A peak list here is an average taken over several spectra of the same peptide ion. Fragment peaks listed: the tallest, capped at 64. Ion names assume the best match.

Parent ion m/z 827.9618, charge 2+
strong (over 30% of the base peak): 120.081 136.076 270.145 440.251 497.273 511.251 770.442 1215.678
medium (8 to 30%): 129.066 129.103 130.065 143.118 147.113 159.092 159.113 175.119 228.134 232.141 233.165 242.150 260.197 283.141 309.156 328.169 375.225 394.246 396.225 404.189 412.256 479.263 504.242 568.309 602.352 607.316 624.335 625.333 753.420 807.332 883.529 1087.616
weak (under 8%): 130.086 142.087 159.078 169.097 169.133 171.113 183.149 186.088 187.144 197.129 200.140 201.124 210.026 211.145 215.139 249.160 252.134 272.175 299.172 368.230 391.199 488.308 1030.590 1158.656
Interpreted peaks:
120.081,imm. F
129.066,internal GA
129.103,y1-H2O
130.086,y1-NH3
142.087,b1
143.118,internal GI-CO
147.113,y1
169.097,internal PA
171.113,internal GI
183.149,internal IP-CO
186.088,internal QG
200.140,internal NL-CO
211.145,internal IP
228.134,internal NL
242.150,a2
252.134,b2-H2O
260.197,y2
270.145,b2
283.141,internal PAN
299.172,a3
309.156,b3-H2O
375.225,y3
396.225,internal IPAN
412.256,a4
440.251,b4
479.263,b5-H2O
488.308,y4
497.273,b5
511.251,internal PANLD
568.309,b6
602.352,y5
607.316,b7-H2O
624.335,internal PANLDL
625.333,b7
753.420,y7-NH3
770.442,y7
883.529,y8
1030.590,y9
1087.616,y10
1158.656,y11
1215.678,y12
Suggested sequence: [+27.9949]-IQGIGAGFIPANLDLK, almost certain, 99%
Chemical formula: C76H123N19O22
Explained intensity: 75%
Bond coverage: 13 of 15
Protein match: Cysteine synthase A (cysK, P0ABK5)

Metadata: Sample from Escherichia coli. Fragmentation was done with HCD.